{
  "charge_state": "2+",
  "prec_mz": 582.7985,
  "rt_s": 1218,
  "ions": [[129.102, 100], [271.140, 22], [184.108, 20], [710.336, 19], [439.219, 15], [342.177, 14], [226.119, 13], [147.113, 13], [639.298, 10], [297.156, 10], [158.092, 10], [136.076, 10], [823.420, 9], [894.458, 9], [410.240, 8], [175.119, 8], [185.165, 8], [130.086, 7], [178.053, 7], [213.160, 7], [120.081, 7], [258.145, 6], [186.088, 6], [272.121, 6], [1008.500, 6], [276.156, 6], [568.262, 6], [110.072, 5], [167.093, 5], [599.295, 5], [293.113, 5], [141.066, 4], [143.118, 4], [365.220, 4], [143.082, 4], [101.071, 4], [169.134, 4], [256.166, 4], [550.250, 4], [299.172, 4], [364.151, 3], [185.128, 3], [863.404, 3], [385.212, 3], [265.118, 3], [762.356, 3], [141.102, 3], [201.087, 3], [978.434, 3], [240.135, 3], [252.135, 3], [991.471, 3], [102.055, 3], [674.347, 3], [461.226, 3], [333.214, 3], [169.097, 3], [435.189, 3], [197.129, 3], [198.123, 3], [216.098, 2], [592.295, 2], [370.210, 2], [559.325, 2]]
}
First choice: (+57.02)-VNALAAEYEK (confidence 90%)
Mods: carbamidomethylation on the N-terminus
Backbone bonds with an ion: 9 of 9
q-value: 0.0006
Protein match: Protein translocase subunit SecA (secA, A0A177NKW1)
Precursor neutral mass: 1163.582 Da
Marked peaks:
m/z 102.055: imm. E
m/z 129.102: a1+
m/z 130.086: y1-NH3+
m/z 136.076: imm. Y
m/z 143.082: AA internal
m/z 147.113: y1+
m/z 158.092: NA-CO internal
m/z 185.128: AL internal
m/z 186.088: NA internal
m/z 201.087: AE internal
m/z 256.166: ALA internal
m/z 258.145: y2-H2O+
m/z 265.118: EY-CO internal
m/z 271.140: b2+
m/z 276.156: y2+
m/z 293.113: EY internal
m/z 299.172: NAL internal
m/z 342.177: b3+
m/z 364.151: AEY internal
m/z 370.210: NALA internal
m/z 435.189: AAEY internal
m/z 439.219: y3+
m/z 550.250: y4-H2O+
m/z 568.262: y4+
m/z 639.298: y5+
m/z 710.336: y6+
m/z 823.420: y7+
m/z 894.458: y8+
m/z 991.471: y9-NH3+
m/z 1008.500: y9+

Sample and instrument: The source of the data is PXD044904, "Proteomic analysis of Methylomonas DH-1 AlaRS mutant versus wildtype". The sample originates from Methylomonas sp. The sample: strain: DH-1; material: cells; medium: nitrate mineral salts medium with 20% methane. Protein digestion was performed with trypsin. For these measurements the instrument was Q Exactive Plus and fragmentation was done by HCD.